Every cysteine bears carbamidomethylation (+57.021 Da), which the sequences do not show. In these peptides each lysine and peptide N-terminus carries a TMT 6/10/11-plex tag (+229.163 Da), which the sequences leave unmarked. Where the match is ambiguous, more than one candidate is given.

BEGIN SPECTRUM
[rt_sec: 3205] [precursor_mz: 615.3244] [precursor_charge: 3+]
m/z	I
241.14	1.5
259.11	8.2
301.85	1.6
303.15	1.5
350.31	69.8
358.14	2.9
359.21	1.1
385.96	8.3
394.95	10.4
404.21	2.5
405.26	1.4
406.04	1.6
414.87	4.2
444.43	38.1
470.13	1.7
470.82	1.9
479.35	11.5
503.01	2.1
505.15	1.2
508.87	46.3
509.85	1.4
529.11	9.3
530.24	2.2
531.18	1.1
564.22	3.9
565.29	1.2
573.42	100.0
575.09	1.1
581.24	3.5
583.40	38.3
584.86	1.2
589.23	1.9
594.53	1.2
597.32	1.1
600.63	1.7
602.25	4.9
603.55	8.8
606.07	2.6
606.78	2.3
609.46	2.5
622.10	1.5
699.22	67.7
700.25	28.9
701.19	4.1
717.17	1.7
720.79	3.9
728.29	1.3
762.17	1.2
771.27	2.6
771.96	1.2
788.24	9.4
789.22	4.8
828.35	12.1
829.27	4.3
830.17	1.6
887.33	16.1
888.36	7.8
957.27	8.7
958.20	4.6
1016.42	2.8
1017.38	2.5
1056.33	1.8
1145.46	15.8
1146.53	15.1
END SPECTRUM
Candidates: {"EAVSTAVEEPPTTQR": 0.99}
Calculated mass: 1842.9526 Da; Precursor error: -0.7 ppm; Matched intensity: 75%; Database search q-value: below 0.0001; Protein match: Ankyrin-2 (Ank2, Q8C8R3); Position in protein: 3173-3187; Stretches of unproven order: E1-A6, P11-T12, T13-R15
Explained peaks: 350.31: y6 2+; 404.21: y3; 444.43: b7 2+; 479.35: y8 2+; 508.87: b8 2+; 529.11: b3 or y9 2+; 573.42: b9 2+; 602.25: y5; 699.22: y6; 700.25: y6 isotope; 720.79: b12 2+; 788.24: b6; 789.22: b6 isotope; 828.35: y7; 829.27: y7 isotope; 887.33: b7; 888.36: b7 isotope; 957.27: y8; 958.20: y8 isotope; 1016.42: b8; 1145.46: b9

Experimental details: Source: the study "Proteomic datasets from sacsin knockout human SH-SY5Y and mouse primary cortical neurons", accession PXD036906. Material from Mus musculus was analysed. The peptides come from proteins digested with trypsin. The experiment used CID for fragmentation. Low-resolution MS/MS; allow 0.5 m/z on fragment masses.